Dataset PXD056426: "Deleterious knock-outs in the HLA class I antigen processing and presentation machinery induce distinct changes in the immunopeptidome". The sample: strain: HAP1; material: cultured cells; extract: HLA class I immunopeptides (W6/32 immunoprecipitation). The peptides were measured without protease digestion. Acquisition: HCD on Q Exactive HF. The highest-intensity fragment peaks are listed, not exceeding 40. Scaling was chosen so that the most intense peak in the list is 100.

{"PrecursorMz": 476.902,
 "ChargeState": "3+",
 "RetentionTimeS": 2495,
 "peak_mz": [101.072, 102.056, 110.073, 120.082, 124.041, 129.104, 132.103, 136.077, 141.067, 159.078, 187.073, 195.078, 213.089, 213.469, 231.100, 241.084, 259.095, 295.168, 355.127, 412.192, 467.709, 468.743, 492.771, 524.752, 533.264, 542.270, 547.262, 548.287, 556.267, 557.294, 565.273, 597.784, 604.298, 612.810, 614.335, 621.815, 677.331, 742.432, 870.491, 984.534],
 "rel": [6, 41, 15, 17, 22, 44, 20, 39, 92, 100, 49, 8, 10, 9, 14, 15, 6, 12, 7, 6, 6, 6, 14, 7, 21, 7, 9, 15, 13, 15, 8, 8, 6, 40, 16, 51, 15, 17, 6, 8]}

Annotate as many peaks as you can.
159.078: a2, 621.815: y9(2+), 187.073: b2, 102.056: imm(E), 612.810: y9-H2O(2+), 136.077: imm(Y), 132.103: y1, 742.432: y5, 614.335: y4, 241.084: EE-H2O internal, 548.287: y8-H2O(2+), 557.294: y8(2+), 677.331: y10-H2O(2+), 492.771: y7(2+), 231.100: EE-CO internal, 295.168: y2, 984.534: y7, 870.491: y6, 259.095: EE internal, 101.072: imm(Q)

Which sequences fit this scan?
GEEENQKRYYL
Match probability: 0.99

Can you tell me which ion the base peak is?
The signal at m/z 159.078 corresponds to a2, namely the first 2 residues (GE), charge 1+, minus CO.